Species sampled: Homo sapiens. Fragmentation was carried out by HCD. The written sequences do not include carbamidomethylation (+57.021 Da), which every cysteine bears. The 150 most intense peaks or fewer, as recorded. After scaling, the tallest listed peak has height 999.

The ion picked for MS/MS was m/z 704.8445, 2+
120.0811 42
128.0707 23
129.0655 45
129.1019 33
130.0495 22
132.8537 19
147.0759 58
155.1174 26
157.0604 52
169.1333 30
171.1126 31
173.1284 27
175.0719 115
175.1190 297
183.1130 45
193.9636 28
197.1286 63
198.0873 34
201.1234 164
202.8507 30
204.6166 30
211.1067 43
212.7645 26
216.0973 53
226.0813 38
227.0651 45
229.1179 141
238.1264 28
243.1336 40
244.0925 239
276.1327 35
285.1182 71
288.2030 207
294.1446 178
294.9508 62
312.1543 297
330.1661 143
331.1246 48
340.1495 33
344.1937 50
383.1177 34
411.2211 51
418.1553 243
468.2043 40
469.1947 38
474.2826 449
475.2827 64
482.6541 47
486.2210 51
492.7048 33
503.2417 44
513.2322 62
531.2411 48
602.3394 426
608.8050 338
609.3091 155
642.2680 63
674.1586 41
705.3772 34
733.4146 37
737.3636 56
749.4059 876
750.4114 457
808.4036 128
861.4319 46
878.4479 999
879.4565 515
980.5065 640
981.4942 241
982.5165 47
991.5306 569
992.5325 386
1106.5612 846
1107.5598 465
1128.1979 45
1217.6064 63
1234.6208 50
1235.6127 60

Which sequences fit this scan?
1. SSQDLEFQWLR - confident, 99%

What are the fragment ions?
immonium F = 120.0811; a2 = 147.0759; b2-H2O = 157.0604; b2 = 175.0719; y1 = 175.1190; SQ-H2O internal = 198.0873; DL-CO internal = 201.1234; SQ internal = 216.0973; DL internal = 229.1179; LE internal = 243.1336; QD internal = 244.0925; FQ internal = 276.1327; b3-H2O = 285.1182; y2 = 288.2030; SQD internal = 331.1246; b4 = 418.1553; y3 = 474.2826; y3 iso1 = 475.2827; QDLE internal = 486.2210; a5 = 503.2417; b5-H2O = 513.2322; b5 = 531.2411; y4 = 602.3394; y9-H2O++ = 608.8050; y9-H2O++ iso1 = 609.3091; b6-H2O = 642.2680; y5 = 749.4059; y5 iso1 = 750.4114; y6-NH3 = 861.4319; y6 = 878.4479; y6 iso1 = 879.4565; y7 = 991.5306; y7 iso1 = 992.5325; y8 = 1106.5612; y8 iso1 = 1107.5598; y9 = 1234.6208